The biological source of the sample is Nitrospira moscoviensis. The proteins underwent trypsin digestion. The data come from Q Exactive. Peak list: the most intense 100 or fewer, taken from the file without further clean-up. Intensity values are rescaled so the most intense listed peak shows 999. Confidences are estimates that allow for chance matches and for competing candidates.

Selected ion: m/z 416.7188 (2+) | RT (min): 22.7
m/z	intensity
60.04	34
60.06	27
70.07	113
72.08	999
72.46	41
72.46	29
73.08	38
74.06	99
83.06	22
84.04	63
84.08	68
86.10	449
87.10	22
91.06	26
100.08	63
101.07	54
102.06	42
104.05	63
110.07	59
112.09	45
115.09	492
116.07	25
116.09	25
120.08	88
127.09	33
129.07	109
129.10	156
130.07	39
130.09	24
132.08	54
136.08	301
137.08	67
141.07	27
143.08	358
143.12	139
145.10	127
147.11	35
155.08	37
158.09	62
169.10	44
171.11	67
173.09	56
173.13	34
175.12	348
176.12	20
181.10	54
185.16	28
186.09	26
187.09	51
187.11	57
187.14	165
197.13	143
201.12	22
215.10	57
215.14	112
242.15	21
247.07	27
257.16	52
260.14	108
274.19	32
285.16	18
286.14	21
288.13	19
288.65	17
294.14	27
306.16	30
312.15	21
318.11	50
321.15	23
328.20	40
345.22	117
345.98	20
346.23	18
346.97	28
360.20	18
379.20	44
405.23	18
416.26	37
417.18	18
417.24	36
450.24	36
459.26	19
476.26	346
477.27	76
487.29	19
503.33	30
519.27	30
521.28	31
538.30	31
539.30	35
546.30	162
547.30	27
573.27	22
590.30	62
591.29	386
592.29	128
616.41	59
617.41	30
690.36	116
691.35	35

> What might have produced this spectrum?
AAVDMAVR
ID confidence: near certain

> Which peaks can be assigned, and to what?
immonium V at 72.08, immonium V iso1 at 73.08, immonium M at 104.05, immonium R-NH3 at 112.09, a_2 at 115.09, a_2 iso1 at 116.09, b_2 at 143.08, int AV-CO at 143.12, y_1-NH3 at 158.09, int AV at 171.11, y_1 at 175.12, y_1 iso1 at 176.12, int VD-CO at 187.11, int VD at 215.10, b_3 at 242.15, int DM at 247.07, y_2-NH3 at 257.16, y_2 at 274.19, int AVD at 286.14, int DMA at 318.11, y_3-NH3 at 328.20, y_3 at 345.22, y_3 iso1 at 346.23, int AVDM at 417.18, y_4 at 476.26, y_4 iso1 at 477.27, y_5-H2O at 573.27, y_5 at 591.29, y_5 iso1 at 592.29, y_6 at 690.36, y_6 iso1 at 691.35

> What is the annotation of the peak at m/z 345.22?
The m/z 345.22 peak is y_3, meaning the last 3 residues (AVR), charge 1+.